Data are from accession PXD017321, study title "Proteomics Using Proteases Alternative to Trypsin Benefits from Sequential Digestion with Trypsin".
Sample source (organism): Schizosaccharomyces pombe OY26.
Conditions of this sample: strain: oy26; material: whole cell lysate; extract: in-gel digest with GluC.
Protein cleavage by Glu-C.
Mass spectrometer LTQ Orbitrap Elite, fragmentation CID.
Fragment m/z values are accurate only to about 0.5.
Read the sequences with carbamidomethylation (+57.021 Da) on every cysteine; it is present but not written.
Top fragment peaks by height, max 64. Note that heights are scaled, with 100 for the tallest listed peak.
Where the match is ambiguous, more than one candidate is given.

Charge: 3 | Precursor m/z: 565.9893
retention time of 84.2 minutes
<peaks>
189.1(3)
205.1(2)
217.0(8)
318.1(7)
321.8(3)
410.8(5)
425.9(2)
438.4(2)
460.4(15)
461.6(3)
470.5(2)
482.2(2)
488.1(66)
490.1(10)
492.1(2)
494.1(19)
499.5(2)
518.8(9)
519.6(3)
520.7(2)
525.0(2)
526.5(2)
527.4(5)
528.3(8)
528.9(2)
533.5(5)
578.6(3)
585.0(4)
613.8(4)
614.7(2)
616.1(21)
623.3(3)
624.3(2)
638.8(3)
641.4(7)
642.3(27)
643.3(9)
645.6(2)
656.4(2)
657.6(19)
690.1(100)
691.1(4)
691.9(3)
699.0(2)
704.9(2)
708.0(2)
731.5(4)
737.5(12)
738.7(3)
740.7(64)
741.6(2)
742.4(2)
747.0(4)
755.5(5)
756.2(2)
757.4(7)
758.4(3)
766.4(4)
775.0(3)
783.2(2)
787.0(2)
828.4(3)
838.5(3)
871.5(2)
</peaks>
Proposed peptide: SETPLIKVADPKVLGE [secure, 99%]
PTMs: none
Elemental formula: C76H130N18O25
Monoisotopic mass: 1694.9455 Da
Share of listed intensity explained: 66%
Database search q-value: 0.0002
Source protein: Small ribosomal subunit protein eS12A (rps1201, O14062)
Protein's organism: Schizosaccharomyces pombe
Precursor neutral mass: 1694.946 Da
Assigned peaks: 690.1 y13²⁺ or b13²⁺, 488.1 y14-H2O³⁺, 740.7 y14²⁺, 642.3 y6, 494.1 y14³⁺, 460.4 y13³⁺ or b13³⁺, 737.5 b14-H2O²⁺, 518.8 b10-H2O²⁺, 643.3 y6 13C, 217.0 b2, 757.4 y7, 585.0 y11²⁺, 189.1 a2, 758.4 y7 13C, 775.0 b15²⁺, 828.4 y8, 623.3 b6-H2O